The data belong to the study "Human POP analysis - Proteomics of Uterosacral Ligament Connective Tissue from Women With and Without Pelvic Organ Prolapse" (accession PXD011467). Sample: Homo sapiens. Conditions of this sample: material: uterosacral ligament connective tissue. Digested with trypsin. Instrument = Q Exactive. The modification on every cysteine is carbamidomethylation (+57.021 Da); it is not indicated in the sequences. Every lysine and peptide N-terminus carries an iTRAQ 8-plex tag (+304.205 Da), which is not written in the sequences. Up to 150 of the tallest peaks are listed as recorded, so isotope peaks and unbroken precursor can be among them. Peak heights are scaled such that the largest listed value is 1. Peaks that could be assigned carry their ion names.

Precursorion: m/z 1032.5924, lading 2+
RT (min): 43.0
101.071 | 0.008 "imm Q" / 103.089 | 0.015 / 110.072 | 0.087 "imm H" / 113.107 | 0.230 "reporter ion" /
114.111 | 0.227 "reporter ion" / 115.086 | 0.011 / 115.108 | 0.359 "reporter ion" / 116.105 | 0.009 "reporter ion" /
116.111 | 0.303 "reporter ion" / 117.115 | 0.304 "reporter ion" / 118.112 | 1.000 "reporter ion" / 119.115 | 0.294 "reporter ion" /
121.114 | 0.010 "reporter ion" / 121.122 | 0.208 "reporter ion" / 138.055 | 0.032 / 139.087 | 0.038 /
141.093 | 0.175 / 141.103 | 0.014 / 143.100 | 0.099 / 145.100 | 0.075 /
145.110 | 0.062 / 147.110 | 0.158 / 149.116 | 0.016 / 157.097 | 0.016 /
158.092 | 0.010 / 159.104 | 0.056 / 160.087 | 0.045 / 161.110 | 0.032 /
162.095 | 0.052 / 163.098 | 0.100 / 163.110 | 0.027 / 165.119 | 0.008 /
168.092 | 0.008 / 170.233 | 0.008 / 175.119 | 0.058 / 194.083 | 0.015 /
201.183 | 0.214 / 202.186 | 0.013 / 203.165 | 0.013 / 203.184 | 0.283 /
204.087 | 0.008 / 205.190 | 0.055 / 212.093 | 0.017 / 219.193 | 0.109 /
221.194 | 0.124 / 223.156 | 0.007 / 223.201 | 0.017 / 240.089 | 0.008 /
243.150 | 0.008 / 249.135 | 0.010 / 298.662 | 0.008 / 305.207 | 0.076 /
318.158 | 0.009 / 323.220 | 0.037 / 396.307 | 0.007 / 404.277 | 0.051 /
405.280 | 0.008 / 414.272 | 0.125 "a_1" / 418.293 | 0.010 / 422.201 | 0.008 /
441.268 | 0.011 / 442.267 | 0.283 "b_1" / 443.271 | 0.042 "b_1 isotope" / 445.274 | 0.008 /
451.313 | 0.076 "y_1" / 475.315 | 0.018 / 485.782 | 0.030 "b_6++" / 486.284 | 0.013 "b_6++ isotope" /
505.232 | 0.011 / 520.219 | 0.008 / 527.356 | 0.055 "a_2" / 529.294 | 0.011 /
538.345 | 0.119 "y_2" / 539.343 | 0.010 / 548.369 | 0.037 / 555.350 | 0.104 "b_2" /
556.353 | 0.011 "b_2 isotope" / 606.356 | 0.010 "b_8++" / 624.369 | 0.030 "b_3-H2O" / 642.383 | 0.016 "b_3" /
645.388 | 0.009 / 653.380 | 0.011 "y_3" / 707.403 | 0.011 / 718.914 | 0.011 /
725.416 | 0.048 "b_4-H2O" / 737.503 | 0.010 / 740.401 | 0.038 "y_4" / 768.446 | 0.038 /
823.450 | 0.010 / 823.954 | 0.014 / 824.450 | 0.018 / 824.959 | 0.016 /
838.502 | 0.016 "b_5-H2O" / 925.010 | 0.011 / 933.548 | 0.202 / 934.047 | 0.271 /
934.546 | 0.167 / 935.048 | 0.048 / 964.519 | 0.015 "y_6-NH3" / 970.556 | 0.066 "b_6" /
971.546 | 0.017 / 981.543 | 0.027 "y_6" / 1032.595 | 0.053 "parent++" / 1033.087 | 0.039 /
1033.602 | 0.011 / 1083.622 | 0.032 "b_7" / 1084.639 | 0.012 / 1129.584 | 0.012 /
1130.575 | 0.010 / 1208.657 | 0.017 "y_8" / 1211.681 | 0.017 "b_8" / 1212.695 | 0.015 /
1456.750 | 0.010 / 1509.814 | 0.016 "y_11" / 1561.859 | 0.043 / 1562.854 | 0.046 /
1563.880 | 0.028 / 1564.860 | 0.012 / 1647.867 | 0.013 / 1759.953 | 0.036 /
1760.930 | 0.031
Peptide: HISTLNIQLSDSK, near certain
Modified residues: only the fixed ones; Elemental formula: C76[13C]14H154N24[15N]2O28; Calculated monoisotopic mass: 2063.1836 Da; Explained intensity: 55%; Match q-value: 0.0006; Protein: Myosin-11 (MYH11, P35749); Organism: Homo sapiens; Stretches of unproven order: T4-L5